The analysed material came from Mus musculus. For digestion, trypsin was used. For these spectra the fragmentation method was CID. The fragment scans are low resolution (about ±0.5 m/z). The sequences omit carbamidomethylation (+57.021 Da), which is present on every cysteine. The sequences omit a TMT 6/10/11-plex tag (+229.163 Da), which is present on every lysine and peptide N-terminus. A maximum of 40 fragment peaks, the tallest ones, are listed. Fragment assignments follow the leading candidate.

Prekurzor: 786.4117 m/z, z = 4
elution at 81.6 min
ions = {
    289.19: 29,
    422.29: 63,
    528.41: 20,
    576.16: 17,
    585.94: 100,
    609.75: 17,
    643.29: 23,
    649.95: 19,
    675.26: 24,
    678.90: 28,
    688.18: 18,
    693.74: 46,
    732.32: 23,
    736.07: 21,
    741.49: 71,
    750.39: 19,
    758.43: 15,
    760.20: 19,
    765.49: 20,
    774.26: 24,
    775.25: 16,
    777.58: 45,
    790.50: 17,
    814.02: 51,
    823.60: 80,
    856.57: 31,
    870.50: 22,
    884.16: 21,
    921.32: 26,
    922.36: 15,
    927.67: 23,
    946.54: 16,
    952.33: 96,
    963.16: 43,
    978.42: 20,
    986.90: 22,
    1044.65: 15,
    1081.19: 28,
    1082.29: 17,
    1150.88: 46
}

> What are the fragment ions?
576.16 (y5), 675.26 (y6 +V), 774.26 (y7 +V), 921.32 (y8 +F), 986.90 (y17^2), 1044.65 (y18^2 +D), 1150.88 (y20^2 +LV), 422.29 (b5^2), 528.41 (b7^2 +LV), 585.94 (b8^2 +D), 649.95 (b9^2 +Q), 814.02 (b12^2 +SIQ), 927.67 (b14^2 +IN), 963.16 (b15^2 +A), 688.18 (b16^3 +H), 741.49 (b17^3 +C), 790.50 (b18^3 +F), 823.60 (b19^3 +V), 856.57 (b20^3 +V), 952.33 (b23^3 +TAD), 609.75 (y10^2 or y16-18^3), 870.50 (b13^2 or y15-18^2), 922.36 (y8+i)

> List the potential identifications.
RQITDLVDQSIQINAHCFVVTADNR
Certainty: 99%
Could also be: none

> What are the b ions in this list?
b5, b7, b8, b9, b12, b14, b15, b16, b17, b18, b19, b20 and b23.